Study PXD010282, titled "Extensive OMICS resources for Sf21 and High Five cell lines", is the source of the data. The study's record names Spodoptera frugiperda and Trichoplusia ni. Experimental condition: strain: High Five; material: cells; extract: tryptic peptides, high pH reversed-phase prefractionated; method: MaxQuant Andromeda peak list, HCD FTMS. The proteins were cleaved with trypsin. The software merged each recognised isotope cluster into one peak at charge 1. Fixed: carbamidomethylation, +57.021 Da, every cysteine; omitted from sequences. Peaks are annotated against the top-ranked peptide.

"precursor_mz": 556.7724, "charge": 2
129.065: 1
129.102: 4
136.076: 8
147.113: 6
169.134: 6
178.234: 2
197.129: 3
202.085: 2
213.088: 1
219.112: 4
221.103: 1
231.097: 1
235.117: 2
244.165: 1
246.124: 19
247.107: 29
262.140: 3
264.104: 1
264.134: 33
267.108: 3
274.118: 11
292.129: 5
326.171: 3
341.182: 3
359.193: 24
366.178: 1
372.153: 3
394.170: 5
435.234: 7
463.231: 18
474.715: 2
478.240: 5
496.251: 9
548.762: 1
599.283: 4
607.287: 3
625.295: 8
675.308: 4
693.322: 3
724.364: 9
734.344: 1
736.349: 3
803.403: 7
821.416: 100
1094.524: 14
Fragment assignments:
m/z 821.416: y7
m/z 264.134: a2
m/z 359.193: y3
m/z 463.231: PVEH internal
m/z 274.118: b2-H2O
m/z 724.364: y6
m/z 496.251: y4
m/z 136.076: immonium Y
m/z 625.295: y5
m/z 803.403: y7-H2O
m/z 169.134: PV-CO internal
m/z 147.113: y1
m/z 292.129: b2
m/z 478.240: y4-H2O
m/z 129.102: y1-H2O
m/z 599.283: b5-H2O
m/z 675.308: PVEHPD internal
m/z 197.129: PV internal
m/z 267.108: EH internal
m/z 326.171: PVE internal
m/z 372.153: b3-NH3
m/z 736.349: b6-H2O
m/z 607.287: y5-H2O
m/z 262.140: y2
m/z 341.182: y3-H2O
m/z 235.117: HP internal
m/z 474.715: b8-H2O^2
m/z 213.088: PD internal
m/z 366.178: VEH internal
Peptide: QYPVEHPDK
Match confidence: 99%
Theoretical neutral mass: 1111.5298 Da | Matched intensity: 76% | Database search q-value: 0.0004 | Measured neutral mass: 1111.530 Da | Peptide ends: one end was not made by the enzyme | Residues whose order the peaks leave open: Q1-Y2